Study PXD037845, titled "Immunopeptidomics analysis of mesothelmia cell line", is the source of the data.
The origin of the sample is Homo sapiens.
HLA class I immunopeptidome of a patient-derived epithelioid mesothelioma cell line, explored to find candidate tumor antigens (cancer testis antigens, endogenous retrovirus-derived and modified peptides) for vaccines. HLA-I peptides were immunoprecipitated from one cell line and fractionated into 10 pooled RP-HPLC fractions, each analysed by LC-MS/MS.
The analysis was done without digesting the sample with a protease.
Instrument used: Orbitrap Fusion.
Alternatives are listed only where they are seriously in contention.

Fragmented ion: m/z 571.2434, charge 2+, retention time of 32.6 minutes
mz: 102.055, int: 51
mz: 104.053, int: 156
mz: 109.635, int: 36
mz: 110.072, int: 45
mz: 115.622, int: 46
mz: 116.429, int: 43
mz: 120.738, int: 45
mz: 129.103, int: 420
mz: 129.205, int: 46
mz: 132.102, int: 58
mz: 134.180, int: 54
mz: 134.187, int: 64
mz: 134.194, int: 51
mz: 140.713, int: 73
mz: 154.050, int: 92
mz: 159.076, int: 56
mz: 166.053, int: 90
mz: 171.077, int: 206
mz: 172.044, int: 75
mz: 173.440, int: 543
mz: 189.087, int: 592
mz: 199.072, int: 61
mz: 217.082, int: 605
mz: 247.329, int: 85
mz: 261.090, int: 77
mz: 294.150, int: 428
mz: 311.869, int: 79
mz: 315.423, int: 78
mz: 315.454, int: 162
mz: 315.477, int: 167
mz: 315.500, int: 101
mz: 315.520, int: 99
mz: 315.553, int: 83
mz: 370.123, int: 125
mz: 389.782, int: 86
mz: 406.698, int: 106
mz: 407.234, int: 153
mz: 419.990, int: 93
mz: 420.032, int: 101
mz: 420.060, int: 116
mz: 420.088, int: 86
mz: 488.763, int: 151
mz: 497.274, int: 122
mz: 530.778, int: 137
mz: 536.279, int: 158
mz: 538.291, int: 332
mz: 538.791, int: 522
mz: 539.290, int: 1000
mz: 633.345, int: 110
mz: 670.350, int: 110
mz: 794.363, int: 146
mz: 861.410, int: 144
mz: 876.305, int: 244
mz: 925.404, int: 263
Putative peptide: SEMEEELKM(ox), 99%
Mods: oxidation on M9
Theoretical neutral mass: 1140.4679 Da
Mass error: +3.8 ppm
Taxon: Homo sapiens
Precursor neutral mass: 1140.472 Da
Ions assigned: 166.053 is y1 +M(ox), 294.150 is y2 +K, 407.234 is y3 +L, 536.279 is y4 +E, 794.363 is y6 +EE, 925.404 is y7 +M, 217.082 is b2 +SE, 861.410 is y7-CH4SO, 199.072 is b2-H2O, 189.087 is a2, 102.055 is imm E, 104.053 is imm M